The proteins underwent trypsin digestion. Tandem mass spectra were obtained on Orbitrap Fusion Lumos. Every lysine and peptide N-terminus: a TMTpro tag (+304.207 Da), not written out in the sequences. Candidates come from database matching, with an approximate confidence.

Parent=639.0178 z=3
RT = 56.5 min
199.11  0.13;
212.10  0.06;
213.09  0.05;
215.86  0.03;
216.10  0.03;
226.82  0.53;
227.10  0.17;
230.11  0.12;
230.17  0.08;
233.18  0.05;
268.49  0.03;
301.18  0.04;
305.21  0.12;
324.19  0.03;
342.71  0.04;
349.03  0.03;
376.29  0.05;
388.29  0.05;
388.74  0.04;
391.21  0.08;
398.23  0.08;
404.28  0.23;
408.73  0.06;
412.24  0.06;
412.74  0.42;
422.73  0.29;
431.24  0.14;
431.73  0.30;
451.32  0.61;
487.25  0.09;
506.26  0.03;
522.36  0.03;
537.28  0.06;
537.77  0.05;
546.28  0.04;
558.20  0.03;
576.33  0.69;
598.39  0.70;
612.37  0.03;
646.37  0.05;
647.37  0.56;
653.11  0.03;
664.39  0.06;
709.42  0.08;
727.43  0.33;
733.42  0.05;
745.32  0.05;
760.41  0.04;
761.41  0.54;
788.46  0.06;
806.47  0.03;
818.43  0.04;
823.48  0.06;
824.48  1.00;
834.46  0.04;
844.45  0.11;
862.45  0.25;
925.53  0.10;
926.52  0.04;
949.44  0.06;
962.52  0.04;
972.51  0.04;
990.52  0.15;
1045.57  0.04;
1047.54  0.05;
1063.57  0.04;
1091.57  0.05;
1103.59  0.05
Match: VGDANTQTPEFK (confidence 99%)
Modifications: only the fixed ones
Theoretical neutral mass: 1914.0344 Da
Bonds covered: 10 of 11
Peptide ends: one end was not made by the enzyme
Residues the ladder does not order: G2-D3
What each peak is:
- y1+, 451.32
- y2+, 598.39
- y3+, 727.43
- y4+, 824.48
- y4++, 412.74
- y5+, 925.53
- b1+, 404.28
- b3+, 576.33
- b4+, 647.37
- b5+, 761.41
- b6+, 862.45
- b7+, 990.52
- b8+, 1091.57
- y3-H2O+, 709.42
- y4-H2O+, 806.47
- b6-H2O+, 844.45
- b7-H2O+, 972.51
- a1+, 376.29
- a5+, 733.42
- a6+, 834.46
- a7+, 962.52
- a8+, 1063.57
- internal TP, 199.11
- internal TQ-H2O, 212.10
- internal NT, 216.10
- internal PE, 227.10
- internal TQ, 230.11
- cleaved tag, 305.21